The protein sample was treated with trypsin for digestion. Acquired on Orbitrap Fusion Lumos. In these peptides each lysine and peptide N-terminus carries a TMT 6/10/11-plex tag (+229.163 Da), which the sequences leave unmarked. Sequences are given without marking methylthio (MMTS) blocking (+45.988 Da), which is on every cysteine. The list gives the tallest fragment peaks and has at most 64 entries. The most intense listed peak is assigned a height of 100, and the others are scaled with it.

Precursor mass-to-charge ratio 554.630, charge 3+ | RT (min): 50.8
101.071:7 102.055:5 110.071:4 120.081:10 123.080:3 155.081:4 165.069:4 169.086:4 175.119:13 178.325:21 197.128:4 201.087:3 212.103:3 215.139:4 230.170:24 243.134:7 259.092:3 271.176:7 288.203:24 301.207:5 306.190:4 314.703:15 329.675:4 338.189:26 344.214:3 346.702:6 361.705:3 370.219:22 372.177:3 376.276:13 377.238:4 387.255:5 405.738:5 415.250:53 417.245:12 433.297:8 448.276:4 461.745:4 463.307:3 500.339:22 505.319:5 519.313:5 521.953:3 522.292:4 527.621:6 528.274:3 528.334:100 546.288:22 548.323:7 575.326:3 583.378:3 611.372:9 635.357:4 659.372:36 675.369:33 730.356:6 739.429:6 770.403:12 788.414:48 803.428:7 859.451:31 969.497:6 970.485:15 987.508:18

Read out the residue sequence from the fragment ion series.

The precursor appears at m/z 554.630 with charge 3+; its neutral mass is 1660.868 Da.

From the C-terminus, the y series, with water plus one proton (19.018) as its origin:
y1 175.119: +156.101 = R
y2 288.203: +113.084 = L/I
y3 417.245: +129.042 = E
y4 546.288: +129.043 = E
y5 659.372: +113.084 = L/I
y6 788.414: +129.042 = E
y7 859.451: +71.037 = A
y8 987.508: +128.057 = Q
Taking the last y ion from MH+ leaves 674.37 = an unassigned stretch

b ladder (N-terminus first), start = proton (1.007):
b1 301.207: +300.200 = A with the terminal +229.16
b2 415.250: +114.043 = N
b3 528.334: +113.084 = L/I
b4 675.369: +147.035 = M(+15.99)
b5 803.428: +128.059 = Q

The matched peptide reads ANLM(ox)QAEIEELR and has a calculated mass of 1660.866 Da. Caveat: nothing in these steps tells L from I.

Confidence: confident, 99%
Fragment ions: {"Q immonium": 101.071, "E immonium": 102.055, "y1+": 175.119, "internal AE": 201.087, "internal EI-CO": 215.139, "cleaved tag": 230.170, "internal EI": 243.134, "internal EE": 259.092, "y2-NH3+": 271.176, "y2+": 288.203, "b1+": 301.207, "internal EIE": 372.177, "a2+": 387.255, "b2+": 415.250, "y3+": 417.245, "a3+": 500.339, "y4-H2O+": 528.274, "b3+": 528.334, "y4+": 546.288, "b4-CH4SO+": 611.372, "y5+": 659.372, "b4+": 675.369, "b5-CH4SO+": 739.429, "y6-H2O+": 770.403, "y6+": 788.414, "b5+": 803.428, "y7+": 859.451, "y8-H2O+": 969.497, "y8-NH3+": 970.485, "y8+": 987.508}